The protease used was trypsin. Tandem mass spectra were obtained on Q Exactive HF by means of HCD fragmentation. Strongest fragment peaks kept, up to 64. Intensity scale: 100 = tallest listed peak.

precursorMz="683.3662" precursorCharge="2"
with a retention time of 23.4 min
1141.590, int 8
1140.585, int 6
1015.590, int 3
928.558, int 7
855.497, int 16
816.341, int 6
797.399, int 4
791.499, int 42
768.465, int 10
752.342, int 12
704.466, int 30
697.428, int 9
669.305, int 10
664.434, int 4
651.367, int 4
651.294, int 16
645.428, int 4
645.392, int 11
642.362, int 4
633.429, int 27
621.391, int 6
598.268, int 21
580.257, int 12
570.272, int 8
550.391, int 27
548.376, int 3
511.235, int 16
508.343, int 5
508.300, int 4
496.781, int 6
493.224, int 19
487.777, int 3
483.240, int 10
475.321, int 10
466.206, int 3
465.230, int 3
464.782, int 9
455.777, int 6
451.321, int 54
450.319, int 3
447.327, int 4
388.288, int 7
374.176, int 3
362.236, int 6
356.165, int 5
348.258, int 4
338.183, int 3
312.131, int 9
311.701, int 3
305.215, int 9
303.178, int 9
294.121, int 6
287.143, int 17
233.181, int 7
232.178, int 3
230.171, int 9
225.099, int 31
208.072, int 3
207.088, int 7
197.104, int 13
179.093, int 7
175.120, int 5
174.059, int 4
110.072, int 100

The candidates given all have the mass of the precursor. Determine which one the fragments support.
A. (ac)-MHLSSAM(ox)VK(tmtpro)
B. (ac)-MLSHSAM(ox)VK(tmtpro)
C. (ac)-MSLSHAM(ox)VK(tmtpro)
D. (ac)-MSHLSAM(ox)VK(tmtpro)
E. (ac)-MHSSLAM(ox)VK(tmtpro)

B
b and y ions matched in the spectrum: 10 for A, 13 for B, 10 for C, 10 for D and 8 for E.

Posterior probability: 99%
Ion assignments: y1 451.321 | y2 550.391 | y3 697.428 | y4 768.465 | y5 855.497 | y6 2+ 496.781 | b1 174.059 | b2 287.143 | b3 374.176 | b4 511.235 | b5 598.268 | b6 669.305 | b7 816.341 | y3-CH4SO 633.429 | y4-CH4SO 704.466 | y5-CH4SO 791.499 | y6-CH4SO 928.558 | y6-CH4SO 2+ 464.782 | y6-H2O 2+ 487.777 | y7-CH4SO 1015.590 | b3-H2O 356.165 | b4-H2O 493.224 | b5-H2O 580.257 | b6-H2O 651.294 | b7-CH4SO 752.342 | a4 483.240 | a5 570.272 | prec-CH4SO 2+ 651.367 | internal SH-CO 197.104 | internal SH-H2O 207.088 | internal SH 225.099 | internal SHS-H2O 294.121 | internal SHS 312.131 | internal LSH 338.183 | imm H 110.072 | tag ion 305.215